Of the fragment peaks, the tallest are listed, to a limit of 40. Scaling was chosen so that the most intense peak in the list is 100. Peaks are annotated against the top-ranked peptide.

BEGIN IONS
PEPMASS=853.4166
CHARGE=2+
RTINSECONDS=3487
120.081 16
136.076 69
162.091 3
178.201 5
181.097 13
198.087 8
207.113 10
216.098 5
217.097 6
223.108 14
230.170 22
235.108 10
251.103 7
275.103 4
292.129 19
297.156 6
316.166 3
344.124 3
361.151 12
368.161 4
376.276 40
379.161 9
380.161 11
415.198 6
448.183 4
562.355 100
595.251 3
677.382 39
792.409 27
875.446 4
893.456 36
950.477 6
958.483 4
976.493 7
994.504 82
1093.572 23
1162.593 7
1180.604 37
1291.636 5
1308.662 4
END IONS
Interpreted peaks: y1 376.28, y2 562.36, y3 677.38, y4 792.41, y5 893.46, y6 994.50, y7 1093.57, y8 1180.60, y9 1308.66, b2 235.11, y5-H2O 875.45, y6-H2O 976.49, y8-H2O 1162.59, y9-NH3 1291.64, b2-H2O 217.10, b3-H2O 380.16, b5-H2O 595.25, a2 207.11, QS-H2O internal 198.09, QS internal 216.10, SY-CO internal 223.11, SY internal 251.10, YQ internal 292.13, SYQ-H2O internal 361.15, SYQ internal 379.16, immonium F 120.08, immonium Y 136.08, cleaved tag 230.17
Shortlist:
1. FSYQSVTTDDWK(tmt): 99%
Molecular formula: C75[13C]4H113N16[15N]O25; Bond coverage: 10 of 11; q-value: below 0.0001; From protein: Leukotriene A-4 hydrolase (Lta4h, P24527); Protein positions: 415-426; Protein's organism: Mus musculus; Neutral mass: 1704.819 Da

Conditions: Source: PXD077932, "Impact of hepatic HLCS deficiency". Material from Mus musculus was analysed. Recorded for this sample: run type: fraction series; material: liver; genotype: Hlcs floxed; time: 24 h fasted; tmt mix: eGFP-injected control and iCre-injected Hlcs liver knockout; fraction: 16. Cleaved with trypsin. The instrument in this experiment was Orbitrap Fusion Lumos; ions were fragmented by HCD.